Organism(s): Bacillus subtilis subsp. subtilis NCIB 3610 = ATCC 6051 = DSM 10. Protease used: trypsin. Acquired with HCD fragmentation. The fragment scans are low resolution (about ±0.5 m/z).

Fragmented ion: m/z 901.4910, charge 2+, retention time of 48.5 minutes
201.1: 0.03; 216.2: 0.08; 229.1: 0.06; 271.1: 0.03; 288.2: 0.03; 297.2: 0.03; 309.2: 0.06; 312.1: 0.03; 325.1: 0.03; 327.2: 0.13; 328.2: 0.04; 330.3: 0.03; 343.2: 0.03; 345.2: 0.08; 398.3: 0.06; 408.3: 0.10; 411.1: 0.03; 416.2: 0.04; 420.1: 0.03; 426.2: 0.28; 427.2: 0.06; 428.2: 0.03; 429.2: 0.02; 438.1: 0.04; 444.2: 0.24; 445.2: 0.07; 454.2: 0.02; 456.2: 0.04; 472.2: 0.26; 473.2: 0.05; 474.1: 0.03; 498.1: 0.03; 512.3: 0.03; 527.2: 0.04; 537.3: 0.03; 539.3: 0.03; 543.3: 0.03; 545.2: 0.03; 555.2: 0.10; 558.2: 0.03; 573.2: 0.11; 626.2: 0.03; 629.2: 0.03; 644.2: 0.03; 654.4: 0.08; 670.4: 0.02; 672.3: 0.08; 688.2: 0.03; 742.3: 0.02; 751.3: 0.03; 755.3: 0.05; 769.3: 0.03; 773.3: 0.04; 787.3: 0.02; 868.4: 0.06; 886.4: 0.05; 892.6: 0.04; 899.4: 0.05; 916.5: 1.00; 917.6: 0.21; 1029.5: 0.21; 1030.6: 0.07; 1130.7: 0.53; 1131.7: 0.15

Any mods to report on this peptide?
Negative.

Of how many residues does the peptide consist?
Number of residues: 16.

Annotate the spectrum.
288.2 = y(2), 472.2 = y(4), 916.5 = y(8), 1029.5 = y(9), 1130.7 = y(10), 345.2 = b(3), 444.2 = b(4), 573.2 = b(5), 672.3 = b(6), 773.3 = b(7), 886.4 = b(8), 670.4 = y(6)-H2O, 899.4 = y(8)-NH3, 327.2 = b(3)-H2O, 426.2 = b(4)-H2O, 555.2 = b(5)-H2O, 654.4 = b(6)-H2O, 868.4 = b(8)-H2O, 416.2 = a(4), 545.2 = a(5), 445.2 = b(4) M+1, 473.2 = y(4) M+1, 917.6 = y(8) M+1, 1030.6 = y(9) M+1, 1131.7 = y(10) M+1

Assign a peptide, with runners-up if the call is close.
ESKVEVTIPMTDLALR, probability 0.99

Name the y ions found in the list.
y2, y4, y8, y9 and y10.

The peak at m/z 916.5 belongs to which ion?
The peak at m/z 916.5 is assigned to y(8), which represents the last 8 residues (PMTDLALR), charge 1+.

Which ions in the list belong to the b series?
b3, b4, b5, b6, b7 and b8.

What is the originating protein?
Ribosome hibernation promotion factor (yvyD, P28368), residues 50 to 65.